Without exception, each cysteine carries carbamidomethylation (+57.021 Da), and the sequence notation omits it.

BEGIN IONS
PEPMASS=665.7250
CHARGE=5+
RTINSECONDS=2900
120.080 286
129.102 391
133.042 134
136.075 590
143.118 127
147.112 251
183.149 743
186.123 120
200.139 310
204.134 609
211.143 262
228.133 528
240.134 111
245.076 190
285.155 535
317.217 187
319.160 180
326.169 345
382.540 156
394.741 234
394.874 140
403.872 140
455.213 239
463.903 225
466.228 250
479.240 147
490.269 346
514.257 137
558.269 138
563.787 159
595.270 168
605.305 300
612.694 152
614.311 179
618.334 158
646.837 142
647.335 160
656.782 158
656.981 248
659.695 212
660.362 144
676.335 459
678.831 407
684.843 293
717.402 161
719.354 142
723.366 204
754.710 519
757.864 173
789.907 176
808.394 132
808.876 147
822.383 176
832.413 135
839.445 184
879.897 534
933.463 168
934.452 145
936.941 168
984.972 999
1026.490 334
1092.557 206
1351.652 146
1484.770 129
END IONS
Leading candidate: KRGFEVVYM[+15.9949]TEPIDEYCVQQLKEFDGK
ID confidence: high
Monoisotopic mass: 3323.5843 Da
Precursor mass error: +1.3 ppm
Matched intensity: 65%
Backbone bonds with an ion: 17 of 26
Source protein: Heat shock protein HSP 90-beta (HSP90AB1, P08238)
Precursor neutral mass: 3323.589 Da
Residues the ladder does not order: K1-E5, V7-Y8, P12-I13, C17-V18, Q19-L21
Peaks accounted for:
m/z 984.972: y(16)++
m/z 183.149: int PI-CO
m/z 204.134: y(2)
m/z 136.075: imm. Y
m/z 879.897: y(14)++
m/z 228.133: int VQ
m/z 676.335: y(11)++
m/z 678.831: b(11)++
m/z 129.102: y(1)-H2O
m/z 490.269: b(8)++
m/z 326.169: int PID
m/z 200.139: int VQ-CO
m/z 605.305: b(10)-H2O++
m/z 120.080: imm. F
m/z 211.143: int PI
m/z 147.112: y(1)
m/z 466.228: y(4)
m/z 656.981: y(16)+++
m/z 455.213: int EPID
m/z 1092.557: y(9)
m/z 723.366: y(6)
m/z 245.076: int DE
m/z 319.160: y(3)
m/z 614.311: b(10)++
m/z 822.383: y(13)++
m/z 757.864: y(12)++
m/z 595.270: y(5)
m/z 717.402: b(6)
m/z 563.787: b(9)++
m/z 618.334: b(5)
m/z 1351.652: y(11)
m/z 832.413: b(14)-H2O++
m/z 133.042: imm. C(cam)
m/z 186.123: y(2)-H2O

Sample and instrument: The biological material was derived from Homo sapiens. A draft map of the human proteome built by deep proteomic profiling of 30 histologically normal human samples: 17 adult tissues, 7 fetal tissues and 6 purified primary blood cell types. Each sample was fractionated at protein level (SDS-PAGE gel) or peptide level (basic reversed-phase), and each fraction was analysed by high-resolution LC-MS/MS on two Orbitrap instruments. Experimental condition: clinical group: histologically normal; time: fetal; material: testis; extract: basic reversed-phase peptide fractionation; method: basic reversed-phase fractionation, LTQ Orbitrap Elite; fraction: 07. The peptides come from proteins digested with trypsin. The experiment used HCD for fragmentation.